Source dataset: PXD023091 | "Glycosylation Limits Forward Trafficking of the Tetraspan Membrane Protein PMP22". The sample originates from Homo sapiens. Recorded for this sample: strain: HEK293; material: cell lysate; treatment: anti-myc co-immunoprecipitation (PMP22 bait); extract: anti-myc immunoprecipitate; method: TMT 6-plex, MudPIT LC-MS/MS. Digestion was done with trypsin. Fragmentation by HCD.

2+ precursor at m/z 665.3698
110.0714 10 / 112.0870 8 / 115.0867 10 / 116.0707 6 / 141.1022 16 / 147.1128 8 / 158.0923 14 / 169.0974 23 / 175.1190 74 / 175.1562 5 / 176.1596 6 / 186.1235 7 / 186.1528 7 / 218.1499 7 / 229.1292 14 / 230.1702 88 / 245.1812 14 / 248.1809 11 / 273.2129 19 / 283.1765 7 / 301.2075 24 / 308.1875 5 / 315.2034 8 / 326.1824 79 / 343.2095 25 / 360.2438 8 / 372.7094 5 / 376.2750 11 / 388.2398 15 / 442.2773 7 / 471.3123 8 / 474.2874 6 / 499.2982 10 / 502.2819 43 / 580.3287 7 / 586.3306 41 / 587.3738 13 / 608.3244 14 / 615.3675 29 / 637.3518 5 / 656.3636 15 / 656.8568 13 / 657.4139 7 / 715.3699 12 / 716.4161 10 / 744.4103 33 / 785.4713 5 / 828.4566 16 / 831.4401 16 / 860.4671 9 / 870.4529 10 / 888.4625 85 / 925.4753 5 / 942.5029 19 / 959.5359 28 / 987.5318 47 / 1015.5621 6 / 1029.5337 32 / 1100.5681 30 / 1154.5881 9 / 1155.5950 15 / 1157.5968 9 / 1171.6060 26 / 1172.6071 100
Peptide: [+229.1629]-ASNLESGVPAR [99%]
PTMs: a TMT 6/10/11-plex tag on the N-terminus
Calculated monoisotopic mass: 1328.7251 Da
Share of listed intensity explained: 71%
Cleavages seen: 9 of 10
Neutral mass: 1328.725 Da
Residues whose order the peaks leave open: P9-A10
Fragment ions:
- y1, 175.1190
- y3, 343.2095
- y4, 442.2773
- y5, 499.2982
- y6, 586.3306
- y7, 715.3699
- y8, 828.4566
- y9, 942.5029
- y10, 1029.5337
- b1, 301.2075
- b2, 388.2398
- b3, 502.2819
- b4, 615.3675
- b5, 744.4103
- b6, 831.4401
- b7, 888.4625
- b8, 987.5318
- y1-NH3, 158.0923
- y2-NH3, 229.1292
- y3-NH3, 326.1824
- y9-NH3, 925.4753
- b7-H2O, 870.4529
- a1, 273.2129
- a2, 360.2438
- a3, 474.2874
- a4, 587.3738
- a5, 716.4161
- a7, 860.4671
- a8, 959.5359
- precursor-H2O^2+, 656.3636
- precursor-NH3^2+, 656.8568
- internal PA-CO, 141.1022
- internal PA, 169.0974
- R-NH3 immonium, 112.0870
- cleaved tag, 230.1702